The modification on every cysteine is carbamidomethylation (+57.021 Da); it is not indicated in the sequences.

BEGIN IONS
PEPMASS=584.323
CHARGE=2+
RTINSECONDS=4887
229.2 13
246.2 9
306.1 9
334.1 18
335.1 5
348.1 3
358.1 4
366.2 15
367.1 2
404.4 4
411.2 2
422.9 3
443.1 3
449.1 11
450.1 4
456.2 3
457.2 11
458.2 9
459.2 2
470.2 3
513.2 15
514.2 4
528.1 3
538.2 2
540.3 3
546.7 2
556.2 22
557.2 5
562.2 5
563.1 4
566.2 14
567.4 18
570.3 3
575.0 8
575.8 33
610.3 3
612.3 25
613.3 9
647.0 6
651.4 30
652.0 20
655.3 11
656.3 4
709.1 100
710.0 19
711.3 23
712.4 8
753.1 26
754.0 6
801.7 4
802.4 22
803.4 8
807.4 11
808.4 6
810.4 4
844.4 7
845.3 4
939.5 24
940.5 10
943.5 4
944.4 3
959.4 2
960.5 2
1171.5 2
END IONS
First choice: IDEVVVFHPL (confidence 0.99)
Modified residues: none; Molecular formula: C56H86N12O15; Calculated mass: 1166.6336 Da; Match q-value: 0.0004; Source protein: Chaperone protein ClpB (clpB, P63285); Location: 757-766; Taxon: Escherichia coli; Measured neutral mass: 1166.631 Da; Peptide ends: one end was not made by the enzyme
Interpreted peaks: 229.2 y2 or b2; 348.1 y3-18; 358.1 b3; 366.2 y3; 367.1 y3+i; 457.2 b4; 513.2 y4; 514.2 y4+i; 538.2 b5-18; 556.2 b5; 557.2 b5+i; 612.3 y5; 613.3 y5+i; 655.3 b6; 656.3 b6+i; 711.3 y6; 712.4 y6+i; 802.4 b7; 803.4 b7+i; 810.4 y7; 939.5 y8 or b8

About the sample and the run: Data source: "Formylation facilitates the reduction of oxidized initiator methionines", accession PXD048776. Derived from Escherichia coli. Experimental condition: method: C18 nanoLC, Orbitrap Fusion Lumos, positive mode, DDA CID. The proteins were cleaved with trypsin. Fragmentation technique: CID. Fragments were measured at unit resolution, so match them within 0.5 m/z.